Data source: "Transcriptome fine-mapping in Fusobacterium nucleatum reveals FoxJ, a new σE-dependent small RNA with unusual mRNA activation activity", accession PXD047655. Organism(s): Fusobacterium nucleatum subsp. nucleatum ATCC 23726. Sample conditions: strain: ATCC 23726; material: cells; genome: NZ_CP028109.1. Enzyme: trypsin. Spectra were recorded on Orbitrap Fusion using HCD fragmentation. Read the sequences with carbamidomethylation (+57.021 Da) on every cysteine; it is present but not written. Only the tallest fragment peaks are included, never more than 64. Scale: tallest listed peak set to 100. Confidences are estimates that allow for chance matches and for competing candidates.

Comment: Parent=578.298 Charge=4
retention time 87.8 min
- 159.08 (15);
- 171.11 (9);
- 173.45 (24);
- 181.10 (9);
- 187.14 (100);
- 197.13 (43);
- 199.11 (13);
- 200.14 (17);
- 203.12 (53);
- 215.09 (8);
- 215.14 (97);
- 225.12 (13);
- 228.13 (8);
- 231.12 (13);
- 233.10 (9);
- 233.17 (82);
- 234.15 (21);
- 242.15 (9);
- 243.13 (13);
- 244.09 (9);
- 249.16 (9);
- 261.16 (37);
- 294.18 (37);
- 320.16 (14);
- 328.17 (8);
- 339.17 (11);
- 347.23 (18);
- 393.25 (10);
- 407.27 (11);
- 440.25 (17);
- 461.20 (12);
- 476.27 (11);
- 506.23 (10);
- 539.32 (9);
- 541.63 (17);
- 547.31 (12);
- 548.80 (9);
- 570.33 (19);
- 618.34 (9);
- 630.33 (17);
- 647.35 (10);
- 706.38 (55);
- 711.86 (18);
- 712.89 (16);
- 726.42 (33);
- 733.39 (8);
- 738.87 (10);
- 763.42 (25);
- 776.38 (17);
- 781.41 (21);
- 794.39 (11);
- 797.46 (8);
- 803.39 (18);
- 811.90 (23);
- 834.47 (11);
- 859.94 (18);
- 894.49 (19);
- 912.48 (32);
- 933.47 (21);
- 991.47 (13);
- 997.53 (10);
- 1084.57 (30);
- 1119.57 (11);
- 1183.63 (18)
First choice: VMTIFIENDKKEEWAELSK, very high, 99%
Molecular formula: C104H164N24O33S | Monoisotopic mass: 2309.1613 Da | Share of listed intensity explained: 18% | Cleavages seen: 12 of 18 | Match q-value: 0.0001 | Protein match: Ion-translocating oxidoreductase complex subunit C (rnfC, D5RF80) | Taxon: Fusobacterium nucleatum | Residues the ladder does not order: V1-M2, T3-I4, N8-K10, S18-K19
Interpreted peaks:
- 159.08 (15) [?];
- 171.11 (9) [?];
- 173.45 (24) [?];
- 181.10 (9) [?];
- 187.14 (100) [?];
- 197.13 (43) [?];
- 199.11 (13) [?];
- 200.14 (17) [?];
- 203.12 (53) [a2];
- 215.09 (8) [?];
- 215.14 (97) [?];
- 225.12 (13) [?];
- 228.13 (8) [?];
- 231.12 (13) [b2];
- 233.10 (9) [?];
- 233.17 (82) [?];
- 234.15 (21) [y2];
- 242.15 (9) [?];
- 243.13 (13) [?];
- 244.09 (9) [?];
- 249.16 (9) [?];
- 261.16 (37) [?];
- 294.18 (37) [?];
- 320.16 (14) [?];
- 328.17 (8) [?];
- 339.17 (11) [?];
- 347.23 (18) [y3];
- 393.25 (10) [?];
- 407.27 (11) [?];
- 440.25 (17) [?];
- 461.20 (12) [?];
- 476.27 (11) [y4];
- 506.23 (10) [?];
- 539.32 (9) [?];
- 541.63 (17) [?];
- 547.31 (12) [y5];
- 548.80 (9) [?];
- 570.33 (19) [?];
- 618.34 (9) [?];
- 630.33 (17) [?];
- 647.35 (10) [?];
- 706.38 (55) [?];
- 711.86 (18) [?];
- 712.89 (16) [?];
- 726.42 (33) [?];
- 733.39 (8) [y6];
- 738.87 (10) [y12²⁺];
- 763.42 (25) [?];
- 776.38 (17) [?];
- 781.41 (21) [?];
- 794.39 (11) [y13-H2O²⁺];
- 797.46 (8) [?];
- 803.39 (18) [y13²⁺];
- 811.90 (23) [?];
- 834.47 (11) [?];
- 859.94 (18) [y14²⁺];
- 894.49 (19) [?];
- 912.48 (32) [?];
- 933.47 (21) [y15²⁺];
- 991.47 (13) [y8];
- 997.53 (10) [?];
- 1084.57 (30) [?];
- 1119.57 (11) [y9];
- 1183.63 (18) [?]